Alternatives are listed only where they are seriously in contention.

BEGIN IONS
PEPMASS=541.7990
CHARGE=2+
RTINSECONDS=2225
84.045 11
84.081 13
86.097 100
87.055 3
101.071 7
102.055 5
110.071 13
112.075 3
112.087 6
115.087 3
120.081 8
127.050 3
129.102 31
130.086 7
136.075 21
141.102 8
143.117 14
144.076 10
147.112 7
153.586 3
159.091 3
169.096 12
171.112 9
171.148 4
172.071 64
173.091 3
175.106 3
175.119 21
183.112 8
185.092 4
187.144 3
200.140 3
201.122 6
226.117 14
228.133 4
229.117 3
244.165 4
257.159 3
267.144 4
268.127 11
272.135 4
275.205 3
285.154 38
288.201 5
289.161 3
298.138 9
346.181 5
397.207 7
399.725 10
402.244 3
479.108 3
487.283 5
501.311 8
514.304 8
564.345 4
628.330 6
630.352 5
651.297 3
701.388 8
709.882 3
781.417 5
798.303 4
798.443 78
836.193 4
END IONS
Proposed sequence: NGIPAEVINR (prob. 99%)
Calculated mass: 1081.5880 Da; Precursor error: -4.2 ppm; Explained intensity: 69%; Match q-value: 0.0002; Protein match: Methyltransferase FkbM domain-containing protein (NITMOv2_3503, A0A0K2GG09); Residues: 116-125
Matched peaks: 84.045 -> E-H2O immonium, 86.097 -> L/I immonium, 87.055 -> a1, 102.055 -> E immonium, 112.087 -> R-NH3 immonium, 141.102 -> internal PA-CO, 143.117 -> internal GI-CO, 144.076 -> a2, 169.096 -> internal PA, 171.112 -> internal GI, 172.071 -> b2, 175.119 -> y1, 200.140 -> internal IN-CO, 201.122 -> internal EV-CO, 228.133 -> internal IN, 229.117 -> internal EV, 257.159 -> a3, 267.144 -> b3-H2O, 268.127 -> b3-NH3, 272.135 -> y2-NH3, 285.154 -> b3, 289.161 -> y2, 298.138 -> internal PAE, 397.207 -> internal PAEV, 399.725 -> y7++, 402.244 -> y3, 501.311 -> y4, 630.352 -> y5, 701.388 -> y6, 781.417 -> y7-NH3, 798.443 -> y7

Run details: Source organism: Nitrospira moscoviensis. Recorded for this sample: run type: fraction series; strain: M-1; genome: NZ_CP011801.1; material: cells; medium: NOB mineral salts medium with nitrite; setting: membrane bioreactor, steady state; extract: soluble protein fraction, high pH reversed-phase fractionated; fraction: high pH fraction 3. Proteins were proteolysed with trypsin. Spectrometer: Q Exactive.